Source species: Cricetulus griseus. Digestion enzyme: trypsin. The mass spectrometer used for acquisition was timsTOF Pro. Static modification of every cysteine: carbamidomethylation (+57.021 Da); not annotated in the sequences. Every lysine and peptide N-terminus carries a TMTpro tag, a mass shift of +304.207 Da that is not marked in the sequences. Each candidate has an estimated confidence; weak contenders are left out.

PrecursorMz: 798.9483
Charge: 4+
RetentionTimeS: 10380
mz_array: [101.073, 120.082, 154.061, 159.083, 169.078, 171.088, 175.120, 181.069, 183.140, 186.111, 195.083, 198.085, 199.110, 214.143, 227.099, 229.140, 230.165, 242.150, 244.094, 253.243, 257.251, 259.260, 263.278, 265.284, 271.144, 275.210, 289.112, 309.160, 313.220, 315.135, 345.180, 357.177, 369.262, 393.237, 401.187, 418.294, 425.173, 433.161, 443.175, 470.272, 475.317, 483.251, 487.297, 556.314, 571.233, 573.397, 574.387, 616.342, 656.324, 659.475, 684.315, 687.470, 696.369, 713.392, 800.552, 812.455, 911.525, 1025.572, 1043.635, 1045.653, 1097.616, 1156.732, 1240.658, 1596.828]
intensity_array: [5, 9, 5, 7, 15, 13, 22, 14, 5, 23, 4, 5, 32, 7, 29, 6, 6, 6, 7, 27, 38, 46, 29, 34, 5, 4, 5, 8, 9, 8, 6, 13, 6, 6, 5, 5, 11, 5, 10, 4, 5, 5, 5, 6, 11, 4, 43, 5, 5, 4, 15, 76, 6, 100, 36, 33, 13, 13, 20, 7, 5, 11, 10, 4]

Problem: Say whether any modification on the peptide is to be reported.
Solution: No, there is none to report.

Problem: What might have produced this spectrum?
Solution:
1. LGVLLQDLPETDQLLGSANVVPEALQR | 99%

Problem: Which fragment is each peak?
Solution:
175.120  y1
242.150  int. LQ
244.094  int. QD
357.177  int. LQD
418.294  b1
443.175  int. PETD
470.272  y4-NH3
475.317  b2
487.297  y4
571.233  int. PETDQ
574.387  b3
616.342  y5
659.475  a4
684.315  int. PETDQL
687.470  b4
696.369  y6-NH3
713.392  y6
800.552  b5
812.455  y7
911.525  y8
1025.572  y9
1043.635  b7
1156.732  b8
1240.658  y12

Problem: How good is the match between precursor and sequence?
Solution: The error is -2.7 ppm relative to the theoretical m/z of 798.9504.